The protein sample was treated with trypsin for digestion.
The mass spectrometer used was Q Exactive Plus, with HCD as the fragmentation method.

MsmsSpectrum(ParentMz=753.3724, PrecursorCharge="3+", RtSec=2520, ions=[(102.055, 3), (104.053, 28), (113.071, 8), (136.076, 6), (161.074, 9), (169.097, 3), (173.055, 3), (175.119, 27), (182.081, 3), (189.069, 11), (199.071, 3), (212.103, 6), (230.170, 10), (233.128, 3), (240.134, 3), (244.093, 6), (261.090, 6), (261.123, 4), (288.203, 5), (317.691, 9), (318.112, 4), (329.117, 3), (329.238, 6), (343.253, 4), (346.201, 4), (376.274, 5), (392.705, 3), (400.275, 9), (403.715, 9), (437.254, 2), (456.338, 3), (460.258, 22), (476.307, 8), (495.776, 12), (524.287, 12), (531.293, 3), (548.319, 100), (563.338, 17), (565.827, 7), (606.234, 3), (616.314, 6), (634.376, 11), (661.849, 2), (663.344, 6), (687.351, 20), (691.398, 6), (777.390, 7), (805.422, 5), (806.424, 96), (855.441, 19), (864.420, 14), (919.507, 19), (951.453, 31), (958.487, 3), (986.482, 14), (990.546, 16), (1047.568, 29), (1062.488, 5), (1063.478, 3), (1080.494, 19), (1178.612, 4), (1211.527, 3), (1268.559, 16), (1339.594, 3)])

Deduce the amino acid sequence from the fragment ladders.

The 3+ precursor ion, m/z 753.3724, has neutral mass 2257.095 Da.

y series from the C-terminal end, starting value H2O + H+ (19.018):
y1 175.119: +156.101 = R
y2 288.203: +113.084 = L/I
y4 548.319: +260.116 = possibly L/I + M(+15.99), or P + Y
y5 663.344: +115.025 = D
y6 777.390: +114.046 = N
y7 864.420: +87.030 = S
y8 951.453: +87.033 = S
y9 1080.494: +129.041 = E
y10 1211.527: +131.033 = M
y11 1268.559: +57.032 = G
y12 1339.594: +71.035 = A
From the final y ion to the whole peptide (MH+): 918.51 = unidentified residues

The b-ion series, read from the N-terminus, with a start of 1.007 (one proton):
b1 329.238: +328.231 = V with the terminal +229.16
b2 400.275: +71.037 = A
b3 563.338: +163.063 = Y
b4 634.376: +71.038 = A
b5 691.398: +57.022 = G
b6 806.424: +115.026 = D
b7 919.507: +113.083 = L/I
b8 990.546: +71.039 = A
b9 1047.568: +57.022 = G
b10 1178.612: +131.044 = M

These steps get as far as (+229.16)-VAYAGDLAGMESSND[260.116]LR, leaving the gaps open. L is written for L/I.

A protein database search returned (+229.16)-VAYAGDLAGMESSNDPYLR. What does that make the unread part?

The gap of 260.116 is PY, calculated 260.116.
Peptide mass: 2257.089 Da (calculated).

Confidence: very high, 99%
Explained peaks:
- 102.055: E immonium
- 104.053: M immonium
- 136.076: Y immonium
- 161.074: internal GM-28
- 173.055: internal GD
- 175.119: y1
- 189.069: internal GM
- 230.170: cleaved tag
- 233.128: internal PY-28
- 244.093: internal AGD
- 261.090: internal ME
- 261.123: internal PY
- 288.203: y2
- 318.112: internal GME
- 329.238: b1
- 400.275: b2
- 531.293: y4-17
- 548.319: y4
- 563.338: b3
- 634.376: b4
- 663.344: y5
- 691.398: b5
- 777.390: y6
- 806.424: b6
- 864.420: y7
- 919.507: b7
- 951.453: y8
- 990.546: b8
- 1047.568: b9
- 1062.488: y9-18
- 1063.478: y9-17
- 1080.494: y9
- 1178.612: b10
- 1211.527: y10
- 1268.559: y11
- 1339.594: y12